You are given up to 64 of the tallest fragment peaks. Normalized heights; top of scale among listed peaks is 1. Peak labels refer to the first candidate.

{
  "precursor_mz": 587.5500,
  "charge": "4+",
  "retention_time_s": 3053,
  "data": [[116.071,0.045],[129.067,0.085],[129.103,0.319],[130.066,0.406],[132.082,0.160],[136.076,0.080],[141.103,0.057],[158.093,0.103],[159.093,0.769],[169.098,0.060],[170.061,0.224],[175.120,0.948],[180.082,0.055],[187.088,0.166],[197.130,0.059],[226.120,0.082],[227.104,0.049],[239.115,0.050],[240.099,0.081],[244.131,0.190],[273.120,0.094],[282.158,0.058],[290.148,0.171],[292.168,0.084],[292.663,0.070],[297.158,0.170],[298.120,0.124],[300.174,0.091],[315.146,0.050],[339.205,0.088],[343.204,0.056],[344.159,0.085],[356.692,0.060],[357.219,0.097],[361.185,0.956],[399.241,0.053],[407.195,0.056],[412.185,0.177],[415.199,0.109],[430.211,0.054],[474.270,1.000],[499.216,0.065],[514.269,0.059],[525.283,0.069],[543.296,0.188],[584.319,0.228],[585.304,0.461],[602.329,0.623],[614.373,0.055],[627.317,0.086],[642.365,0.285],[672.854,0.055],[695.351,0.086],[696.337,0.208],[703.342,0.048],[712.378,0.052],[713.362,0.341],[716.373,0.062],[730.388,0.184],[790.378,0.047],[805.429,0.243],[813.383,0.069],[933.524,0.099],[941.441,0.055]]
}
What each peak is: 136.076: imm Y, 141.103: int. PA-CO, 158.093: y1-NH3, 159.093: imm W, 169.098: int. PA, 175.120: y1, 226.120: b2-H2O, 227.104: b2-NH3, 244.131: b2, 273.120: y2-NH3, 290.148: y2, 292.168: int. YK, 292.663: y5-H2O^2, 297.158: int. PAQ, 300.174: int. LW, 315.146: int. WQ, 339.205: b3-H2O, 344.159: y3-NH3, 356.692: y6-H2O^2, 357.219: b3, 361.185: y3, 399.241: int. LWV, 412.185: int. PAQN[Deamidated], 415.199: int. DLW, 474.270: y4, 499.216: int. PAQN[Deamidated]S, 514.269: int. DLWV, 525.283: b4-H2O, 543.296: b4, 584.319: y5-H2O, 585.304: y5-NH3, 602.329: y5, 614.373: a5, 642.365: b5, 672.854: b11^2, 712.378: y6-H2O, 713.362: y6-NH3, 716.373: b12^2, 730.388: y6, 805.429: b6, 933.524: b7
First choice: KDLWVYKPAQN[Deamidated]SWQQLADR
Match confidence: tentative
Lower-ranked matches: KDLWVYKPAQ[Deamidated]NSWQQLADR (tentative)
Protein: Kelch repeat and BTB domain-containing protein 7 (KBTBD7, Q8WVZ9)
Position in protein: 403-421
Species: Homo sapiens
Observed mass: 2346.171 Da

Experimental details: The sample was taken from Homo sapiens. Digestion: trypsin. Dissociation method: HCD.